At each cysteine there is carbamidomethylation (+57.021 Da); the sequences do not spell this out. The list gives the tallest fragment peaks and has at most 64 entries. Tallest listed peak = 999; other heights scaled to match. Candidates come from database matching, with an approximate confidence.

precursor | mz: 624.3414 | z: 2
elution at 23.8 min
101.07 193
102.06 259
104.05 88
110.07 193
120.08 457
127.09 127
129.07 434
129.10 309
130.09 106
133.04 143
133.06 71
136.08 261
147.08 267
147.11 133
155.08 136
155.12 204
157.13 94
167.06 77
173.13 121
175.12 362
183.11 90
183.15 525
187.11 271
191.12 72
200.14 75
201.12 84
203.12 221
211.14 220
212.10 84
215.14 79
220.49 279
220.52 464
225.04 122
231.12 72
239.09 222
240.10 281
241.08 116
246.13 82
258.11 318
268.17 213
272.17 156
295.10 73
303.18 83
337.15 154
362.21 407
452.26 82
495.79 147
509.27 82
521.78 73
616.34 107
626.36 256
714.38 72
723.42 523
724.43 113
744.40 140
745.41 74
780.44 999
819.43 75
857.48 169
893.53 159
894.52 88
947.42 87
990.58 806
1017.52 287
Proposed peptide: EQPLGPPSGIPR
Probability correct: 0.99
Modifications: none; Formula: C55H90N16O17; Calculated mass: 1246.6670 Da; Matched intensity: 41%; Backbone bonds with an ion: 7 of 11; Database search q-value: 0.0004; Order not shown by the fragments: E1-Q2, P7-I10
Assigned peaks:
imm. Q 101.07
a1 102.06
y1 175.12
b2-H2O 240.10
b2-NH3 241.08
b2 258.11
int PLG 268.17
y2 272.17
b3-H2O 337.15
y7++ 362.21
y10++ 495.79
y6 626.36
y7 723.42
y8 780.44
y9 893.53
y10 990.58

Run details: Sample organism: Toxoplasma gondii RH. Recorded for this sample: strain: RH TIR1; material: tachyzoites grown in human foreskin fibroblasts; genotype: parental (RHTIR1); treatment: no auxin (IAA); time: 48 h post-infection; extract: anti-HA immunoprecipitate. Protease used: trypsin. The measurements used Q Exactive HF as the mass spectrometer and HCD for fragmentation.